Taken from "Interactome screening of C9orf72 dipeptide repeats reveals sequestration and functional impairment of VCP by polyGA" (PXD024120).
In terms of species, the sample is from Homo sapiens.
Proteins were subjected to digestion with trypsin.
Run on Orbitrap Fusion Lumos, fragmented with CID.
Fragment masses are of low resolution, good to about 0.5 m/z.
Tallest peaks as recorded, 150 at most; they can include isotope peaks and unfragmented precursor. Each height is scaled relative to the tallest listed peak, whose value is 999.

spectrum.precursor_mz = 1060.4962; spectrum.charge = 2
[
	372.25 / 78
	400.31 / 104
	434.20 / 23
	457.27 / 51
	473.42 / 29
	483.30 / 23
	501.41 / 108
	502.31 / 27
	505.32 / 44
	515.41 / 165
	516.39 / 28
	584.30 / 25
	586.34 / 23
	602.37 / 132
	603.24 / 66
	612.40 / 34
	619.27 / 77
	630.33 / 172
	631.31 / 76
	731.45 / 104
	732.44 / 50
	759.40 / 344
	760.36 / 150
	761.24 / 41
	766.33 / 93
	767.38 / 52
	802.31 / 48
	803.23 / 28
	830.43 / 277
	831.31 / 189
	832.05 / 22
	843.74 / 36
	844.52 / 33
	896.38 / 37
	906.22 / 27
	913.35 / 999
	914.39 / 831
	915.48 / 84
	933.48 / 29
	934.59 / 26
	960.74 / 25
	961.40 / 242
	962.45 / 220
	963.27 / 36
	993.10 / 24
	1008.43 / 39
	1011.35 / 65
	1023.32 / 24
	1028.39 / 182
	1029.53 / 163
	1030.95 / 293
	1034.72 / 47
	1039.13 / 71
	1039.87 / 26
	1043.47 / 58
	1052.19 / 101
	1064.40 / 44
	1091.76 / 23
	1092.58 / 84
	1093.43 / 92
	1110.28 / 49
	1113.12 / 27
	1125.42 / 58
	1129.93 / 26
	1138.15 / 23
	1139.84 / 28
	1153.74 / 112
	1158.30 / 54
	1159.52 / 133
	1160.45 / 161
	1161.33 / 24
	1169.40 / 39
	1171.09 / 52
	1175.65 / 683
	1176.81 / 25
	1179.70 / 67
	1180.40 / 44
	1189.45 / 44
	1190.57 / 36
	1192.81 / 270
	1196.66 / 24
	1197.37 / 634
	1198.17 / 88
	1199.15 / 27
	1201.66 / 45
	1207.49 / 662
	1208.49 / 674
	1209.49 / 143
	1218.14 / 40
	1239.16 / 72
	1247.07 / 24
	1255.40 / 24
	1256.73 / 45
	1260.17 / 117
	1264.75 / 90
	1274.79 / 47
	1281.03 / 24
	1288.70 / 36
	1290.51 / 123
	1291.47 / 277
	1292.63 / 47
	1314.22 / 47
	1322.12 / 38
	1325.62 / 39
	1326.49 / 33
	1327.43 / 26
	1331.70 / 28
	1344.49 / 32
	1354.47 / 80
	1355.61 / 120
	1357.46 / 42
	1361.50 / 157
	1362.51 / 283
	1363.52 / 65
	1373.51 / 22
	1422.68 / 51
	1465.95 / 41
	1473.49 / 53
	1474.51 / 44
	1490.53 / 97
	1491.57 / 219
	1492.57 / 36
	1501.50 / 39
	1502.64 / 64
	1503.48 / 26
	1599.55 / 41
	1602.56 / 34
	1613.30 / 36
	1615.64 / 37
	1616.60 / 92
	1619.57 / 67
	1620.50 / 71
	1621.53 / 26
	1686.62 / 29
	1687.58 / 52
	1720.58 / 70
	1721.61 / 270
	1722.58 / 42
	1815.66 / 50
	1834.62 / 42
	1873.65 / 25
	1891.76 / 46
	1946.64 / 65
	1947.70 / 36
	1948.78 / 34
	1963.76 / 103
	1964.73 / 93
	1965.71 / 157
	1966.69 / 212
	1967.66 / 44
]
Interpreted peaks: {"434.20": "y3 +QMR", "505.32": "y4 +A", "619.27": "y5 +N", "766.33": "y6 +F", "913.35": "y7 +F", "1028.39": "y8 +D", "1159.52": "y9 +M", "1290.51": "y10 +M", "1361.50": "y11 +A", "1490.53": "y12 +E", "1619.57": "y13 +E", "1720.58": "y14 +T", "400.31": "b2 +[TMT6plex]-GI", "501.41": "b3 +T", "630.33": "b4 +E", "759.40": "b5 +E", "830.43": "b6 +A", "961.40": "b7 +M", "1092.58": "b8 +M", "1207.49": "b9 +D", "1354.47": "b10 +F", "1615.64": "b12 +FN", "1686.62": "b13 +A", "896.38": "y7-NH3", "1011.35": "y8-NH3", "1344.49": "y11-NH3", "1473.49": "y12-NH3", "1602.56": "y13-NH3", "1815.66": "y15-H2O", "483.30": "b3-H2O", "1189.45": "b9-H2O", "372.25": "a2", "602.37": "a4", "731.45": "a5", "933.48": "a7", "502.31": "b3 iso1", "631.31": "b4 iso1", "760.36": "b5 iso1", "767.38": "y6 iso1", "831.31": "b6 iso1", "1190.57": "b9-H2O iso1", "1474.51": "y12-NH3 iso1", "1620.50": "y13 iso1"}
Match: [TMT6plex]-GITEEAMMDFFNAQMR (0.99)
Modified residues: a TMT 6/10/11-plex tag on the N-terminus; Formula: C88[13C]4H143N22[15N]O28S3; Bonds covered: 12 of 15; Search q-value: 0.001; Species: Homo sapiens; Precursor neutral mass: 2118.978 Da; Residues whose order the peaks leave open: G1-I2, Q14-R16